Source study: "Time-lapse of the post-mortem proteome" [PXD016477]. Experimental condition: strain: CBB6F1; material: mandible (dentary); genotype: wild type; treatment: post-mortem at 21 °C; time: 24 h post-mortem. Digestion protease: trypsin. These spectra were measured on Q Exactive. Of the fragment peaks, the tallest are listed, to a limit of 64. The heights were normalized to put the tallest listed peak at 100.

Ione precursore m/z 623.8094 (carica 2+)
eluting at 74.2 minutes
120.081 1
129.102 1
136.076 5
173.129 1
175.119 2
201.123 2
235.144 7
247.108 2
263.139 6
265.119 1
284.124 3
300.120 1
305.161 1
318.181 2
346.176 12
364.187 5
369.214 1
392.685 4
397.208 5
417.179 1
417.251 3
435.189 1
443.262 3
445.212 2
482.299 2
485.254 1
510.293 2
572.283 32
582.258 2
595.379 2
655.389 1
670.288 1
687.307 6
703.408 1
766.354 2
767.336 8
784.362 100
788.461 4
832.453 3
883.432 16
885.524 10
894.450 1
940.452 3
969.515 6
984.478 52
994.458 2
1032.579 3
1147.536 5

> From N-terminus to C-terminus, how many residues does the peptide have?
The peptide is 10 residues long.

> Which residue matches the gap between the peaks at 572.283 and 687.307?
The observed gap, 115.024, agrees with the residue mass of aspartate (D), 115.027.

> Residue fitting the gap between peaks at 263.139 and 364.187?
The residue matching the gap of 101.048 is threonine (T), residue mass 101.048.

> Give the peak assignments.
y1 +R 175.119, y3 +YF 485.254, y4 +S 572.283, y5 +D 687.307, y6 +P 784.362, y6(2+) 392.685, y7 +V 883.432, y8 +T 984.478, y9 +Y 1147.536, b2 +VY 263.139, b3 +T 364.187, y2-NH3 305.161, y5-NH3 670.288, y6-H2O 766.354, y6-NH3 767.336, b3-H2O 346.176, a2 235.144, int. TV-CO 173.129, int. TV 201.123, int. YT-H2O 247.108, int. YT 265.119, int. PDS 300.120, imm(F) 120.081, imm(Y) 136.076

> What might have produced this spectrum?
VYTVPDSYFR
Probability: 0.99

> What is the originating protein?
Fibromodulin (Fmod, P50608), residues 256 to 265.

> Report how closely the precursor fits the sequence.
The calculated value is m/z 623.8088, and the resulting error is +1.0 ppm.

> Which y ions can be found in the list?
y1, y3, y4, y5, y6, y7, y8 and y9.